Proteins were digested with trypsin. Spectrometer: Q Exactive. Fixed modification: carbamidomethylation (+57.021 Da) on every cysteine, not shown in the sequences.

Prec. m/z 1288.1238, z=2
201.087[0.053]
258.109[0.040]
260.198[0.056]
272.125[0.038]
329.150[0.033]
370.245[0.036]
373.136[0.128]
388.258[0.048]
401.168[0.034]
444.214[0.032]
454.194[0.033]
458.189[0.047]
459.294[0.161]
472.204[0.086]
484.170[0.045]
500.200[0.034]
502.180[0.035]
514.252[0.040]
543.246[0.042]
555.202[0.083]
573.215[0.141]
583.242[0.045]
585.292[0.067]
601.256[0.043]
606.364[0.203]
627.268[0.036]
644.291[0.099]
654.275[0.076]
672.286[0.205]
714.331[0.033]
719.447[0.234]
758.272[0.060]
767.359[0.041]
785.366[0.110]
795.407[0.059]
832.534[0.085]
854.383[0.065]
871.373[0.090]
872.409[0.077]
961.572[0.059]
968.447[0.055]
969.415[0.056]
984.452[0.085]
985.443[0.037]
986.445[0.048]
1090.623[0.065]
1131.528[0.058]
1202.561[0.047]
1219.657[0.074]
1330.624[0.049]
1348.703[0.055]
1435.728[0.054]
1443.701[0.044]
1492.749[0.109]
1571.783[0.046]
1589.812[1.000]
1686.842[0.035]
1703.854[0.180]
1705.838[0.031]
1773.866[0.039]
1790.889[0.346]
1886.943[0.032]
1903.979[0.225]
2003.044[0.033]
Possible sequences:
1) AEAGEDVLSNPGSEEEEILFAQIK: 99%
PTMs: none
Mass error: -0.3 ppm
Bond coverage: 21 of 23
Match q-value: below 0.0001
What each peak is:
201.09  b2
258.11  int. EAG
260.20  y2
272.13  b3
329.15  b4
370.25  y3-18
373.14  int. AGED
388.26  y3
401.17  int. GEDV
458.19  b5
459.29  y4
500.20  int. PGSEE
555.20  b6-18
573.22  b6
606.36  y5
644.29  a7
654.28  b7-18
672.29  b7
719.45  y6
767.36  b8-18
785.37  b8
795.41  y14(2+)
832.53  y7
854.38  b9-18
872.41  b9
961.57  y8
968.45  b10-18
969.42  b10-17
986.45  b10
1090.62  y9
1219.66  y10
1348.70  y11
1435.73  y12
1492.75  y13
1571.78  y14-18
1589.81  y14
1686.84  y15-17
1703.85  y15
1773.87  y16-17
1790.89  y16
1886.94  y17-17
1903.98  y17
2003.04  y18